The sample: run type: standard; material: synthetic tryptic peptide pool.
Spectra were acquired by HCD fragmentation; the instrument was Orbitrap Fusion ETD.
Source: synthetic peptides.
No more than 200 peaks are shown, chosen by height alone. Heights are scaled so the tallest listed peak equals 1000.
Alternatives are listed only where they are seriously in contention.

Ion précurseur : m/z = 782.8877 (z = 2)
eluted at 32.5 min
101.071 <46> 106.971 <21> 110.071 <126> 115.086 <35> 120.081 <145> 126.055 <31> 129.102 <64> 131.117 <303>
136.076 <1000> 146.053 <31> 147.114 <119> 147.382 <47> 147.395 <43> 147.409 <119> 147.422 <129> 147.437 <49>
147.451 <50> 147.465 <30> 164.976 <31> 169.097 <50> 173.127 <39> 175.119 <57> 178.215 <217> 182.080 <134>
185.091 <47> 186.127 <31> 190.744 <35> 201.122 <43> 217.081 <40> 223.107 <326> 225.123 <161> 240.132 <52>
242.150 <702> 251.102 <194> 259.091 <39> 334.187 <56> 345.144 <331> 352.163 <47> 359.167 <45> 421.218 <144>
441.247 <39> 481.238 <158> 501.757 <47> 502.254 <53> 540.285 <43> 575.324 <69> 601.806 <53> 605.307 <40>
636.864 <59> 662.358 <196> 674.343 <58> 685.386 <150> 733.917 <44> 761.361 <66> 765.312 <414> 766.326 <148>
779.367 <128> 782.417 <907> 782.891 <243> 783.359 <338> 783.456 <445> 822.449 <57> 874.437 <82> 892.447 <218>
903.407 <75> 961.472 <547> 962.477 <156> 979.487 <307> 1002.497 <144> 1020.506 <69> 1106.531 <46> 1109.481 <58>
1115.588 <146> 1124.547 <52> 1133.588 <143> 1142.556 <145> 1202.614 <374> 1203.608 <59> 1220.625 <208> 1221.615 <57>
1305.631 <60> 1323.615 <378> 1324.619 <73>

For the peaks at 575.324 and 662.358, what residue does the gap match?
The gap amounts to 87.034; the matching residue is serine (S) at residue mass 87.032.

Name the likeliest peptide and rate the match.
1) LQPVHSPSSSLSYY, 0.99

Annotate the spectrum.
136.08 immonium Y; 242.15 b2+; 1323.62 y12+; 1202.61 b12-H2O+; 345.14 y2+; 223.11 int(SY-CO); 782.89 precursor++; 1220.63 b12+; 662.36 b6+; 251.10 int(SY); 225.12 b2-NH3+; 1115.59 b11-H2O+; 421.22 int(PVHS); 1002.50 b10-H2O+; 1133.59 b11+; 182.08 y1+; 110.07 immonium H; 903.41 y8+; 1324.62 y12+ isotope; 1020.51 b10+; 575.32 b5+; 1203.61 b12-H2O+ isotope; 1109.48 y10-H2O+; 1221.62 b12+ isotope; 334.19 int(PVH); 502.25 b10-H2O++ isotope; 601.81 b12-H2O++; 185.09 int(SP); 501.76 b10-H2O++; 101.07 immonium Q; 201.12 int(SL); 605.31 int(PVHSPS); 173.13 int(SL-CO)

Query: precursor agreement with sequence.
The theoretical m/z is 782.8857, which gives an error of +2.5 ppm.

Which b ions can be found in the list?
b2, b5, b6, b10, b11 and b12.

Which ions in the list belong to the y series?
y1, y2, y8 and y12.

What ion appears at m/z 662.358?
The peak at m/z 662.358 is the ion b6+, which here means the first 6 residues (LQPVHS), charge 1+.